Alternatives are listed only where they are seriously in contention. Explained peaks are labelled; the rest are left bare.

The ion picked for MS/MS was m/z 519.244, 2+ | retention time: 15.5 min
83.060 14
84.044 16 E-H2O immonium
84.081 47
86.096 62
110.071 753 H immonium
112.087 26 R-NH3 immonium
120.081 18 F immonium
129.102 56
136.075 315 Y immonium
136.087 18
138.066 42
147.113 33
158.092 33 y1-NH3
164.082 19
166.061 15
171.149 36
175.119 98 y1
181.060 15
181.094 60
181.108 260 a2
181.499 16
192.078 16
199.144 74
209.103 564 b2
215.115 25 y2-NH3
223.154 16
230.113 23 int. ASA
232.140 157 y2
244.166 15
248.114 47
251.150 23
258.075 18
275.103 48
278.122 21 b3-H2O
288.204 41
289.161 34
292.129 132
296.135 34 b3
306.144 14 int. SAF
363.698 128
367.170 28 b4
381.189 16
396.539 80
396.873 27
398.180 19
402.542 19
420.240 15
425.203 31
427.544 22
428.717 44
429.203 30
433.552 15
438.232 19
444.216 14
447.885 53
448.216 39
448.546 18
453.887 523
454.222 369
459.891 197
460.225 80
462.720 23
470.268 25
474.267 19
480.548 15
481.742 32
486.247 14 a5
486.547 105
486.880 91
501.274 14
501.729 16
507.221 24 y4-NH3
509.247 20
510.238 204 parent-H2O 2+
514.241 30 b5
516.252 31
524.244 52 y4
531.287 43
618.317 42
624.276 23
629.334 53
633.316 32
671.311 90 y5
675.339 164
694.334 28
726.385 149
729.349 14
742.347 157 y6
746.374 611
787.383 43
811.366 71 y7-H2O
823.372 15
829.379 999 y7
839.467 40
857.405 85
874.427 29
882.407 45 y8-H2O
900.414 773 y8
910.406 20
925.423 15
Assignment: HASAFYEGR
Confidence: 0.99
Modified residues: none
Monoisotopic mass: 1036.4726 Da
Matched intensity: 52%
Species: Toxoplasma gondii
Observed mass: 1036.473 Da

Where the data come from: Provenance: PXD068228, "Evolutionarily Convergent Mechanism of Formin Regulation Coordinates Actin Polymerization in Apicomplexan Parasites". Sample from Toxoplasma gondii ME49. Recorded for this sample: strain: ME49; extract: in-gel tryptic digest. Proteins were proteolysed with trypsin. Data acquired on Orbitrap Eclipse.